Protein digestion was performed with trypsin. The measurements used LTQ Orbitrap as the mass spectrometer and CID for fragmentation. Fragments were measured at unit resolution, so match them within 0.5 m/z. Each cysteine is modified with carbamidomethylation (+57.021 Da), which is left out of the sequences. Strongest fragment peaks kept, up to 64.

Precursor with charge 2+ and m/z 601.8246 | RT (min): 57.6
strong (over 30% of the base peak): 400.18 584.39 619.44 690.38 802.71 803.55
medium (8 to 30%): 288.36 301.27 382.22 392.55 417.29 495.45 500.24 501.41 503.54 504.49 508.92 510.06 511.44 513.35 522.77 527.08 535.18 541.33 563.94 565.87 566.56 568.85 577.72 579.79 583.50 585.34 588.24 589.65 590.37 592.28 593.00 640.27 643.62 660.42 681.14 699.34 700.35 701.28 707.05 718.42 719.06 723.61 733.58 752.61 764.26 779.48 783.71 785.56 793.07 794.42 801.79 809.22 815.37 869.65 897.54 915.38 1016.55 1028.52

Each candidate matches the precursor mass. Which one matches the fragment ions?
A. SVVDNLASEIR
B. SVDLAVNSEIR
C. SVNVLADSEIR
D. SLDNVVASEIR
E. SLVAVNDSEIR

Best fit: C

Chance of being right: 99%
Labelled peaks: 288.36 [y2], 301.27 [b3], 382.22 [b4-18], 400.18 [b4], 417.29 [y3], 504.49 [y4], 508.92 [y9^2+], 513.35 [b5], 584.39 [b6], 585.34 [b6 iso1], 593.00 [parent-18^2+], 619.44 [y5], 690.38 [y6], 699.34 [b7], 803.55 [y7], 897.54 [b9-18], 915.38 [b9], 1016.55 [y9], 1028.52 [b10]